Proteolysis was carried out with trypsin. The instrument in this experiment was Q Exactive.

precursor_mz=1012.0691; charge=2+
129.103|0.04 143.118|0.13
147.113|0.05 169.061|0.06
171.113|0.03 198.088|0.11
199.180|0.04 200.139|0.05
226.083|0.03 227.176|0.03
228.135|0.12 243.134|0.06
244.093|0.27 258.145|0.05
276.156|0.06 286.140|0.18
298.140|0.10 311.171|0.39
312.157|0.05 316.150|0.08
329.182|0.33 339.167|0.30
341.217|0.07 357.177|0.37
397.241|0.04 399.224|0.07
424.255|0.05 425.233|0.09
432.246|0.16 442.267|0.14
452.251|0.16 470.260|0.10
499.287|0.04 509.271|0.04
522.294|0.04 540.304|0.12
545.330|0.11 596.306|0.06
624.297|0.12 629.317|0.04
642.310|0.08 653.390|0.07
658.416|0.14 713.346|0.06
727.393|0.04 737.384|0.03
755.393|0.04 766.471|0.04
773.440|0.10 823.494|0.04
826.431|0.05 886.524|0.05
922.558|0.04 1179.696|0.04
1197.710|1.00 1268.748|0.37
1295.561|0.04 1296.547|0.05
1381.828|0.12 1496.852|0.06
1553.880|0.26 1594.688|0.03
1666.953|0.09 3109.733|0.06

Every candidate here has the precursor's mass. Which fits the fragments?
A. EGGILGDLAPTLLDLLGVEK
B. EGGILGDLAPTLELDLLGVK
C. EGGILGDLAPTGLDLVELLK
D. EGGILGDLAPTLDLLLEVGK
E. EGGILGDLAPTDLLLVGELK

Select A (EGGILGDLAPTLLDLLGVEK). Counting the matched b and y ions gives 19 for A, 14 for B, 13 for C, 17 for D and 15 for E.

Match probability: 99%
Interpreted peaks:
- 147.11: y1 +K
- 276.16: y2 +E
- 432.25: y4 +GV
- 545.33: y5 +L
- 658.42: y6 +L
- 773.44: y7 +D
- 886.52: y8 +L
- 1197.71: y11 +PTL
- 1268.75: y12 +A
- 1381.83: y13 +L
- 1496.85: y14 +D
- 1553.88: y15 +G
- 1666.95: y16 +L
- 244.09: b3 +EGG
- 357.18: b4 +I
- 470.26: b5 +L
- 642.31: b7 +GD
- 755.39: b8 +L
- 826.43: b9 +A
- 129.10: y1-H2O
- 258.15: y2-H2O
- 1179.70: y11-H2O
- 169.06: b2-H2O
- 226.08: b3-H2O
- 339.17: b4-H2O
- 452.25: b5-H2O
- 509.27: b6-H2O
- 624.30: b7-H2O
- 737.38: b8-H2O
- 329.18: a4
- 442.27: a5
- 143.12: internal GI-CO
- 171.11: internal GI
- 199.18: internal IL-CO
- 227.18: internal IL
- 228.14: internal GGI
- 286.14: internal LGD
- 341.22: internal GGIL
- 399.22: internal ILGD
- 540.30: internal PTLLD
- 653.39: internal PTLLDL